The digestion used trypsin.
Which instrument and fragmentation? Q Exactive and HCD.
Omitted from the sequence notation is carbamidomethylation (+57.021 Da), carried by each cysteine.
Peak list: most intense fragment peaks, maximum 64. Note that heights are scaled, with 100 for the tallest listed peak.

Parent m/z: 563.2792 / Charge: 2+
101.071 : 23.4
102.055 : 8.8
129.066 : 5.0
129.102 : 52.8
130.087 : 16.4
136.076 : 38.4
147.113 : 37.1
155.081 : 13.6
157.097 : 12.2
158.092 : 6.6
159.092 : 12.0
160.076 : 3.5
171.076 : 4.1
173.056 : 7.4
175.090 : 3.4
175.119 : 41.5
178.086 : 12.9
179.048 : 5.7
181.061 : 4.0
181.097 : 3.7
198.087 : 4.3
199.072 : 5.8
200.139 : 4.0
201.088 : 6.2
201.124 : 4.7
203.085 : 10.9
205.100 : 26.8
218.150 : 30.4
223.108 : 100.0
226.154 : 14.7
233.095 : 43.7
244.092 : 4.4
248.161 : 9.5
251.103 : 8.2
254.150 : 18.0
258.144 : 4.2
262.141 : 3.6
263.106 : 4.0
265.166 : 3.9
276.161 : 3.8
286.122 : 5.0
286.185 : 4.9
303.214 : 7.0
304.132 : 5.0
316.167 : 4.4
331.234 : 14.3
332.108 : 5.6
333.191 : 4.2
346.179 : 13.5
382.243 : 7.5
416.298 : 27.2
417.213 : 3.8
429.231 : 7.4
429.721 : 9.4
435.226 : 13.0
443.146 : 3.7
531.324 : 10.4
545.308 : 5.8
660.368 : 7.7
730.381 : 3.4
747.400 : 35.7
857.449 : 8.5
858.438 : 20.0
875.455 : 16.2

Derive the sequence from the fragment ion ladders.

The 2+ precursor ion, m/z 563.2792, has neutral mass 1124.544 Da.

y series read C-terminus first; origin at water plus a proton (19.018):
y1 175.119: +156.101 = R
y2 303.214: +128.095 = K
y3 416.298: +113.084 = L/I
y4 531.324: +115.026 = D
y5 660.368: +129.044 = E
y6 747.400: +87.032 = S
y7 875.455: +128.055 = Q
From the final y ion to the full peptide (MH+): 250.10 = a gap, perhaps S + Y

Reading, N- to C-terminus: [250.10 Da]QSEDLKR (unresolved stretches are given as masses). L stands for leucine or isoleucine, which have the same mass.

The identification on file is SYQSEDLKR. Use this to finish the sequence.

The gap of 250.10 is SY, calculated 250.095.
Total: 1124.546 Da calculated, 1124.544 Da from the precursor.

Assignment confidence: 0.99
Marked peaks: [(175.119, "y1"), (303.214, "y2"), (416.298, "y3"), (531.324, "y4"), (660.368, "y5"), (747.400, "y6"), (875.455, "y7"), (251.103, "b2"), (158.092, "y1-NH3"), (286.185, "y2-NH3"), (857.449, "y7-H2O"), (858.438, "y7-NH3"), (429.231, "y7-H2O++"), (429.721, "y7-NH3++"), (233.095, "b2-H2O"), (223.108, "a2"), (332.108, "int(SED)"), (101.071, "immonium Q"), (102.055, "immonium E"), (136.076, "immonium Y")]